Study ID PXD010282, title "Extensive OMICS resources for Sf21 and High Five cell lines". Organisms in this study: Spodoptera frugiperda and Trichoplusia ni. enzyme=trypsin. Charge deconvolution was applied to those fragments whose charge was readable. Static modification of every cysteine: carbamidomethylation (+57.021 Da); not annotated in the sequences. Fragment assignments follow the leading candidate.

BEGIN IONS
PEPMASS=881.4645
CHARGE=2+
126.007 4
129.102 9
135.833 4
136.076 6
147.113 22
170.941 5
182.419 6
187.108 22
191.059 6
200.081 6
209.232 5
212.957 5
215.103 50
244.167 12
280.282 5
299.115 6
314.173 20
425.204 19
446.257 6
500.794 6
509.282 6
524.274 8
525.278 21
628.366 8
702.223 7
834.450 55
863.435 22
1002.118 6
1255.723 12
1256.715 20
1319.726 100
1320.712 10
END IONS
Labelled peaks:
147.11  y1 +K
834.45  y6
1319.73  y10
215.10  b2 +DV
314.17  b3 +V
129.10  y1-H2O
1255.72  y10-CH4SO
425.20  b4-H2O
187.11  a2
136.08  Y immonium
First choice: DVVEPM[Oxidation]LKPQWYIK [90%]
Modified residues: oxidation on M6
Monoisotopic mass: 1760.9171 Da
Precursor mass error: -1.5 ppm
Backbone bonds with an ion: 5 of 13
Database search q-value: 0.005
Observed mass: 1760.914 Da
Order taken from the database: D1-V2, P5-K8, P9-I13